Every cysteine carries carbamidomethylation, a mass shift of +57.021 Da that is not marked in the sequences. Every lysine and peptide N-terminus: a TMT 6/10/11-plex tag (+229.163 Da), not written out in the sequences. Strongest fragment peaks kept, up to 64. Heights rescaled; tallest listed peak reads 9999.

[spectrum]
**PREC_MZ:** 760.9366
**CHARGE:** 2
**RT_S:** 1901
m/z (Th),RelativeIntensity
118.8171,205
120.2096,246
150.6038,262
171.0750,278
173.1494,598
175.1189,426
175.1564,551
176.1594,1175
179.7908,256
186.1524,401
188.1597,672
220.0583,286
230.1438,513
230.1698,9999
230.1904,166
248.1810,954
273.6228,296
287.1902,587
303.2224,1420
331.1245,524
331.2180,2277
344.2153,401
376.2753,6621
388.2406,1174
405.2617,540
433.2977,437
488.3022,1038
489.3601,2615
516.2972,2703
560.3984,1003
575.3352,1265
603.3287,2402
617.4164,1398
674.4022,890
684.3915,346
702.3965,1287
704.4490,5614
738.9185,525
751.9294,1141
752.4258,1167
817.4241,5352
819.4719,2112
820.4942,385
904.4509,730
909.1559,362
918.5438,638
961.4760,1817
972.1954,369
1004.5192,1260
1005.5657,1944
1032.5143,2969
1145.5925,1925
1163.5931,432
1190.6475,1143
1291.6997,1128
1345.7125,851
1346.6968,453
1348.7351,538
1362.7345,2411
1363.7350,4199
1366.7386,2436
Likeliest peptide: TGQSVDSGAIK
Chance of being right: 0.99
Next best: none in contention
Explained intensity: 72%; Bond coverage: 10 of 10; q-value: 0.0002; Protein's organism: Mus musculus
Peak assignments: 230.1698 (cleaved tag) | 376.2753 (y1+) | 704.4490 (y5+) | 817.4241 (b6+) | 1032.5143 (b9+) | 516.2972 (b3+) | 489.3601 (y2+) | 603.3287 (b4+) | 331.2180 (b1+) | 819.4719 (y6+) | 1145.5925 (b10+) | 961.4760 (b8+) | 303.2224 (a1+) | 617.4164 (y4+) | 702.3965 (b5+) | 575.3352 (a4+) | 1004.5192 (a9+) | 388.2406 (b2+) | 752.4258 (precursor-NH3++) | 1190.6475 (y10+) | 751.9294 (precursor-H2O++) | 488.3022 (a3+) | 560.3984 (y3+) | 674.4022 (a5+) | 904.4509 (b7+) | 918.5438 (y7+) | 331.1245 (internal DSGA) | 344.2153 (y5-NH3++) | 684.3915 (b5-H2O+)

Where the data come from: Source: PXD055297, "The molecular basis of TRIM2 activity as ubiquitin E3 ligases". The study's record names Homo sapiens and Mus musculus. Proteins were subjected to digestion with trypsin. For these spectra the fragmentation method was HCD.